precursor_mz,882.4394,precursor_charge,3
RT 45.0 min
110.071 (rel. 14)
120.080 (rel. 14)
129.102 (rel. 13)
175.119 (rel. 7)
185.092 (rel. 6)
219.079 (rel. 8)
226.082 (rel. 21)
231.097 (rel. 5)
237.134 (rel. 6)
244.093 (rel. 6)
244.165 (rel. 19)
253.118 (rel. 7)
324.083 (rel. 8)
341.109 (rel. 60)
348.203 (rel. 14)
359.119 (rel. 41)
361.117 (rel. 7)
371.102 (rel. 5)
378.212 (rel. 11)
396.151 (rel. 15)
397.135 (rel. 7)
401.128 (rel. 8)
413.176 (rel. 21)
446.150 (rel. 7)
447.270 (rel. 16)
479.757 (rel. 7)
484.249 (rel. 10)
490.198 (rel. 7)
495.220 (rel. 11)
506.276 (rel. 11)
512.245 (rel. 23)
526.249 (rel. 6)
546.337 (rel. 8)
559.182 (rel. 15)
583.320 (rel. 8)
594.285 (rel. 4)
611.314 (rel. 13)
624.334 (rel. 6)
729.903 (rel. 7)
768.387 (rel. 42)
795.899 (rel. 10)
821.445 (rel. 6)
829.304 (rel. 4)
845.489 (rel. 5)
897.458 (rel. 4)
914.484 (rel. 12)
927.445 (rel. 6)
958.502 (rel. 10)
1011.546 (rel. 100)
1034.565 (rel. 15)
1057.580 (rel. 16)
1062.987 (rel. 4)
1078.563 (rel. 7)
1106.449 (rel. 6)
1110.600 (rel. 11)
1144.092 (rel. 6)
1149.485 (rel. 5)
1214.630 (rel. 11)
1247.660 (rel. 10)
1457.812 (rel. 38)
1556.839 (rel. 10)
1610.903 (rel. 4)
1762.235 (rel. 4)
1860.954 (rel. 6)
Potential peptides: {"ENDMSPSNNVVPIHVPPTTENKPK with an M+1 precursor": "80%", "ENDMSPSNN(deam)VVPIHVPPTTENKPK": "5%"}
Source protein: Ras-related protein Rab-11A (RAB11A, P62491); Protein positions: 186-209; Organism: Homo sapiens; Neutral mass: 2644.296 Da (M+1 peak)
Annotation, assuming the first:
110.07 → immonium H
129.10 → y1-H2O
185.09 → int. SP
219.08 → int. MS
226.08 → b2-H2O
231.10 → int. TE
237.13 → int. HV
244.09 → b2
244.17 → y2
341.11 → b3-H2O
348.20 → int. PIH
359.12 → b3
361.12 → int. NDM
413.18 → int. PSNN
447.27 → int. VPIH
506.28 → y9^2
512.25 → int. PSNNV
526.25 → int. PPTTE
559.18 → b5-H2O
611.31 → int. PSNNVV
624.33 → y11^2
897.46 → y8-NH3
914.48 → y8
1011.55 → y9
1034.57 → y19^2
1110.60 → y10
1247.66 → y11
1457.81 → y13

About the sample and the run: Species: Homo sapiens. Conditions of this sample: clinical group: histologically normal; time: adult; material: B cells; extract: basic reversed-phase peptide fractionation; method: basic reversed-phase fractionation, LTQ Orbitrap Elite; fraction: 09. Peptides were generated by digestion with trypsin. The spectra were recorded with HCD fragmentation.